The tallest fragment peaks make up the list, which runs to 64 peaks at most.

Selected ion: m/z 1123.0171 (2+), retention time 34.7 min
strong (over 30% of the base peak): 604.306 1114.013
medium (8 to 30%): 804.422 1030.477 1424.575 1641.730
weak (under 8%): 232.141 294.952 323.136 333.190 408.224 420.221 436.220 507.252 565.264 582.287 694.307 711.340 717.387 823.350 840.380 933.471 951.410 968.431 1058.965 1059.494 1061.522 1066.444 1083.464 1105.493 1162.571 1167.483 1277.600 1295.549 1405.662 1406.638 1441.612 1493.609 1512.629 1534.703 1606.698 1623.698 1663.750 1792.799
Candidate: QGPGLEEEQDTQESLPSSTGR 0.99
PTMs: none | Molecular formula: C90H145N27O40 | Theoretical neutral mass: 2244.0142 Da | Bond coverage: 16 of 20 | From protein: Serine/threonine-protein kinase SIK1 (SIK1, P57059) | Residues: 450-470 | Residues whose order the peaks leave open: Q1-G2, P3-L5, G20-R21
Peaks accounted for:
- y6, 604.306
- p-H2O²⁺, 1114.013
- y19²⁺, 1030.477
- y8, 804.422
- b13-NH3, 1424.575
- b15, 1641.730
- y7, 717.387
- b5-NH3, 436.220
- y9, 933.471
- y11, 1162.571
- b6-NH3, 565.264
- b11-NH3, 1167.483
- y12, 1277.600
- b7-NH3, 694.307
- y15, 1663.750
- b15-H2O, 1623.698
- y13, 1405.662
- y4, 420.221
- b4-NH3, 323.136
- y2, 232.141
- b9-NH3, 951.410
- b10-NH3, 1066.444
- y10, 1061.522
- y3, 333.190
- y16, 1792.799
- y14, 1534.703
- y5, 507.252
- b6, 582.287
- b12-NH3, 1295.549
- b10, 1083.464
- b8-NH3, 823.350
- b9, 968.431
- b8, 840.380
- b7, 711.340
- b13, 1441.612

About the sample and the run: Sample organism: Homo sapiens. The digesting enzyme was trypsin. Frag. method: HCD.